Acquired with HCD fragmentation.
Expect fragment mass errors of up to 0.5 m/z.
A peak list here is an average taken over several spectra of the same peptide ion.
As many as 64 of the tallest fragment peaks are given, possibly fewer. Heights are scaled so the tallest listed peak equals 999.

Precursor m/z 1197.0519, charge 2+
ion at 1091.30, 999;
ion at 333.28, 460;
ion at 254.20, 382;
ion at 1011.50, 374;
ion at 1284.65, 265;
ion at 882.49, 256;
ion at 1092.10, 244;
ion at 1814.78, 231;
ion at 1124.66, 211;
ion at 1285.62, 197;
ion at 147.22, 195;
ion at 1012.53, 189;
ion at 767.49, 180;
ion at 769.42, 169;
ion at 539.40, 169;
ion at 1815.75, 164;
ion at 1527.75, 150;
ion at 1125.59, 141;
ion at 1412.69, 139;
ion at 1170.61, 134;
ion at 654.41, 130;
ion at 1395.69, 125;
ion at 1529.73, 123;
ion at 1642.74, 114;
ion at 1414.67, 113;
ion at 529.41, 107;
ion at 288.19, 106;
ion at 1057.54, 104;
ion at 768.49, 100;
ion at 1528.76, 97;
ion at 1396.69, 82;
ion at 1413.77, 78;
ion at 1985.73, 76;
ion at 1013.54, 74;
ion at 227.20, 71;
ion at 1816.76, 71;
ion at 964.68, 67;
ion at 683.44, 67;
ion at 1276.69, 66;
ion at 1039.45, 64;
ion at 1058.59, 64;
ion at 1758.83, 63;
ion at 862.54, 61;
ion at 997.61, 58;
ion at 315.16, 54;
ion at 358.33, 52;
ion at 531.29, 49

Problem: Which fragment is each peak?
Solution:
147.22  y1
333.28  y2
767.49  y6
882.49  y7
1011.50  y8
1124.66  y9
1284.65  y10
1412.69  y11
1527.75  y12
1642.74  y13
1814.78  y15
964.68  y16^2+
1091.30  y19^2+
315.16  y2-18
1395.69  y11-17
768.49  y6 isotope
1012.53  y8 isotope
1125.59  y9 isotope
1285.62  y10 isotope
1396.69  y11-17 isotope
1413.77  y11 isotope
1528.76  y12 isotope
1815.75  y15 isotope

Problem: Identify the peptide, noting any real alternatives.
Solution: LVPVGLGDDDQC(cam)IEDDFTAWK
Match confidence: 99%
Close rivals: none close

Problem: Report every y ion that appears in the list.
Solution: y1, y2, y6, y7, y8, y9, y10, y11, y12, y13, y15, y16 and y19.